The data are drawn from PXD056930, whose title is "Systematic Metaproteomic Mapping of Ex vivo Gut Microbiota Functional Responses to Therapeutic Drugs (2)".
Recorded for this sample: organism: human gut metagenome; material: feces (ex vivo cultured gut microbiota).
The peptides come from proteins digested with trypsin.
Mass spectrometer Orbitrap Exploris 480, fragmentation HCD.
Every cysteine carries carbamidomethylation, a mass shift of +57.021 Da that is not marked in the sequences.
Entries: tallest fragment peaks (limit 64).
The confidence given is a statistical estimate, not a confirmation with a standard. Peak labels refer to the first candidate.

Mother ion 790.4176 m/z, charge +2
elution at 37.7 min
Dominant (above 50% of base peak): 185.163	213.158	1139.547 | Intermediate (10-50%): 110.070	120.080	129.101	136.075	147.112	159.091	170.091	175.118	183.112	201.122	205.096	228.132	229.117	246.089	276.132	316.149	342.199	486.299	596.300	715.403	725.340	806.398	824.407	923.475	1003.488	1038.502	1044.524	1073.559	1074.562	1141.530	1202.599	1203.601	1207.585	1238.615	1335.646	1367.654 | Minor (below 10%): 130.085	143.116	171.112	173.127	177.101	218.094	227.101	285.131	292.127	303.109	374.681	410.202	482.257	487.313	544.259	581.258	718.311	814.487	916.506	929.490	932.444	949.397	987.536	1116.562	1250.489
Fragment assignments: 147.11 [y1] | 482.26 [y4] | 596.30 [y5] | 725.34 [y6] | 824.41 [y7] | 923.48 [y8] | 1038.50 [y9] | 1139.55 [y10] | 1238.62 [y11] | 1367.65 [y12] | 213.16 [b2] | 342.20 [b3] | 129.10 [y1-H2O] | 130.09 [y1-NH3] | 806.40 [y7-H2O] | 185.16 [a2] | 173.13 [VT-CO internal] | 183.11 [VT-H2O internal] | 201.12 [VT internal] | 229.12 [VE internal] | 316.15 [VTD internal] | 120.08 [imm(F)]
Interpretation: LVEVTDVVENSTFK
ID confidence: firm
PTMs: none
Calculated monoisotopic mass: 1578.8141 Da
Cleavages seen: 10 of 13
Precursor neutral mass: 1578.821 Da
Order not shown by the fragments: L1-V2, S11-F13